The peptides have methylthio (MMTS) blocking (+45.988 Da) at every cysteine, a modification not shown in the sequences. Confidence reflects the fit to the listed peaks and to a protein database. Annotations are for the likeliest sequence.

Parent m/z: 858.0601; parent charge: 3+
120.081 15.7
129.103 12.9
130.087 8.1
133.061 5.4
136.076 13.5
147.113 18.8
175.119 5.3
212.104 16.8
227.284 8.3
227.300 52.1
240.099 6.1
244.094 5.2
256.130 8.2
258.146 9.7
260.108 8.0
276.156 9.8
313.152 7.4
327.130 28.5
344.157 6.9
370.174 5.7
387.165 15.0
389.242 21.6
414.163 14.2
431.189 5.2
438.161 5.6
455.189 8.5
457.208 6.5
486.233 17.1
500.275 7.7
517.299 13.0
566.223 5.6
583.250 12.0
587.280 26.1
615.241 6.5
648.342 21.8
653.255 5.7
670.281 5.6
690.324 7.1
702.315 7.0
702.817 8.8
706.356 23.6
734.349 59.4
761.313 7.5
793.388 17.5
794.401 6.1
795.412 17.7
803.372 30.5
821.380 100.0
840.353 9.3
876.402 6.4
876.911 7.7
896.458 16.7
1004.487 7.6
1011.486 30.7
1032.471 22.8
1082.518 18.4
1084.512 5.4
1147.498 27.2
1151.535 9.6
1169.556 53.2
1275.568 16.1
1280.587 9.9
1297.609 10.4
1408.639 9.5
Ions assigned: y1+ +K 147.113, y2+ +E 276.156, y3+ +L 389.242, y4+ +Q 517.299, y5+ +M 648.342, y6+ +F 795.412, y7+ +T 896.458, y8+ +D 1011.486, y9+ +A 1082.518, y10+ +S 1169.556, y11+ +Q 1297.609, y15++ 876.402, b3+ +RDD 387.165, b4+ +V 486.233, b5+ +T 587.280, b6+ +F 734.349, b7+ +S 821.380, b9+ +PN 1032.471, b10+ +D 1147.498, b11+ +Q 1275.568, b12++ +Q 702.315, y1-H2O+ 129.103, y1-NH3+ 130.087, y2-H2O+ 258.146, y4-NH3+ 500.275, y10-H2O+ 1151.535, y11-NH3+ 1280.587, y12-NH3+ 1408.639, y19-H2O++ 1084.512, b7-H2O+ 803.372, a6+ 706.356, a7+ 793.388, a9+ 1004.487, internal PN 212.104, internal DQ 244.094, internal MQ 260.108, internal PND 327.130, internal QQS 344.157, internal SPND 414.163, internal PNDQ 455.189, internal PNDQQ 583.250, internal PNDQQS 670.281, immonium F 120.081, b12++ 13C 702.817, y15++ 13C 876.911
Top hit: RDDVTFSPNDQQSADTFMQLEK (0.99)
Modifications: none
Formula: C108H166N30O41S
Backbone bonds with an ion: 18 of 21

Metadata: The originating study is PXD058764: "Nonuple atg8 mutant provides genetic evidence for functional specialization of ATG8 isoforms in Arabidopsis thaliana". This sample is of Arabidopsis thaliana origin. Recorded for this sample: strain: Col-0; material: seedlings, 7-day-old; extract: streptavidin pull-down of biotinylated proteins, on-bead trypsin digest. The sample was digested using trypsin. Setup: Orbitrap Exploris 480, HCD.